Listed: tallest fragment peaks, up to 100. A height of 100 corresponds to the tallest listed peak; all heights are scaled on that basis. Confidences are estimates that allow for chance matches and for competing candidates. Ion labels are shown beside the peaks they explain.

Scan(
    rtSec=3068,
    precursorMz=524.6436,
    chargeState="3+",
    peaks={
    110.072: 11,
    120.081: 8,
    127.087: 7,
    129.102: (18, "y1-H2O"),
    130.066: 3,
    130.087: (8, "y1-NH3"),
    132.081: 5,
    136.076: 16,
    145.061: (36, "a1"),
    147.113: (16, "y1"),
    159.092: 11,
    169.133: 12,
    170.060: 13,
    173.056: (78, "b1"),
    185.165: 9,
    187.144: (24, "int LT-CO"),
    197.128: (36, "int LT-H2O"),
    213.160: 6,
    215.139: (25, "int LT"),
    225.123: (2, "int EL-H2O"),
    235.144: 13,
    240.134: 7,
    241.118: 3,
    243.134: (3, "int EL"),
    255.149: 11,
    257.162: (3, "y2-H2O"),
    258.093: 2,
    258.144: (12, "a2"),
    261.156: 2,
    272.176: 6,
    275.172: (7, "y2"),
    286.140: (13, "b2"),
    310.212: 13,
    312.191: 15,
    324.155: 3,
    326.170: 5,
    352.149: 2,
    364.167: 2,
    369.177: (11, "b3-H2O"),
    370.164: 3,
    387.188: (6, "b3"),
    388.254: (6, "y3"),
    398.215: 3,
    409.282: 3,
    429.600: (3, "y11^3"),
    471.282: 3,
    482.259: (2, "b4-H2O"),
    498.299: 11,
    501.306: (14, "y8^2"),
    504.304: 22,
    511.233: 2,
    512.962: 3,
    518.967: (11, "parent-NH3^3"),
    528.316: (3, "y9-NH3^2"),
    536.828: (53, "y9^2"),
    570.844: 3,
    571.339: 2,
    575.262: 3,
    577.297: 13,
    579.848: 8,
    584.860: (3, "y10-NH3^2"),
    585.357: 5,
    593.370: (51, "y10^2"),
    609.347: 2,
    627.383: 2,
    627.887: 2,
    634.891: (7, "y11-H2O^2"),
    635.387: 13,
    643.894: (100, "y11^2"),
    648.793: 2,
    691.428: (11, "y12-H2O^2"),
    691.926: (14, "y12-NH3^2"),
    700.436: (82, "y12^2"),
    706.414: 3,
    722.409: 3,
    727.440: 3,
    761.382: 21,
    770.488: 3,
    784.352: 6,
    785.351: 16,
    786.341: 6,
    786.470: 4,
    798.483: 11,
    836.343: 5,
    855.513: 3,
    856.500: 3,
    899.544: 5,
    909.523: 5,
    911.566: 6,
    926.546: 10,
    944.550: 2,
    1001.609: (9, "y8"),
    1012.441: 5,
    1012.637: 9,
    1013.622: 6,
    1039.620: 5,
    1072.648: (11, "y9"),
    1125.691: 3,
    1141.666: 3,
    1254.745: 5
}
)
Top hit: [+43.0058]-ELTLASKRELLQK (high)
Modified residues: carbamylation on the N-terminus
Elemental formula: C68H122N20O22
Precursor error: +3.0 ppm
Explained intensity: 60%
Observed mass: 1570.909 Da
Stretches of unproven order: S6-L10

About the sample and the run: The biological source of the sample is Homo sapiens. Experimental condition: strain: U2OS; treatment: hydroxyurea; time: 2 h; extract: His10-SUMO-2 conjugate purification (denaturing). For digestion, trypsin was used. Fragmentation = HCD.